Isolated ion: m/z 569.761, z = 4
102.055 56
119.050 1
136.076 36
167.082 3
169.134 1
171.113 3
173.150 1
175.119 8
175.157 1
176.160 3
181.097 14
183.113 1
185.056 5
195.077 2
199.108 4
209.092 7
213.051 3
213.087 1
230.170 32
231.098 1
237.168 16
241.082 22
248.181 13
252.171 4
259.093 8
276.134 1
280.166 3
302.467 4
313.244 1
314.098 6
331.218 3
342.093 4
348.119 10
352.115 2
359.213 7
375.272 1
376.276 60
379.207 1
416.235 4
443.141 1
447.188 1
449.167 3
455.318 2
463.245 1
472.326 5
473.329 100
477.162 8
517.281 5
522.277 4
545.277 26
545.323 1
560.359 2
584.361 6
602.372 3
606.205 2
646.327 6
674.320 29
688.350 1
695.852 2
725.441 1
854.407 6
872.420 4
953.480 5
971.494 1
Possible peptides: {"(tmt)-EGEEPTVYS(ph)DEEEPK(tmt)": "probable", "(tmt)-EGEEPTVY(ph)SDEEEPK(tmt)": "unlikely"}
Positional isomers that this scan does not fully resolve.
Mods: a TMT 6/10/11-plex tag on the N-terminus, phosphorylation on S9 and a TMT 6/10/11-plex tag on K15
Molecular formula: C89[13C]8H149N18[15N]2O40P
Explained intensity: 79%
Bond coverage: 9 of 14
Protein match: Membrane-associated progesterone receptor component 1 (PGRMC1, O00264)
Taxon: Homo sapiens
Observed mass: 2275.015 Da
Assigned peaks, taking the likeliest candidate: y1 at 376.276, y2 at 473.329, y2²⁺ at 237.168, y3 at 602.372, b1 at 359.213, b2 at 416.235, b3 at 545.277, b4 at 674.320, b6 at 872.420, b7 at 971.494, y2-H2O at 455.318, y3-H2O at 584.361, b6-H2O at 854.407, b7-H2O at 953.480, a1 at 331.218, a3 at 517.281, a4 at 646.327, int. PT-CO at 171.113, int. PT-H2O at 181.097, int. PT at 199.108, int. EE-CO at 231.098, int. EE-H2O at 241.082, int. EE at 259.093, imm E at 102.055, imm Y at 136.076, tag ion at 230.170

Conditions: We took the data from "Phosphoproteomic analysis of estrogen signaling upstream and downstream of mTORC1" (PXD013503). Taxonomy: Homo sapiens. The sample: strain: MCF-7; material: cells; mixed conditions: estrogen; estrogen plus rapamycin. The experiment used Q Exactive as its mass spectrometer.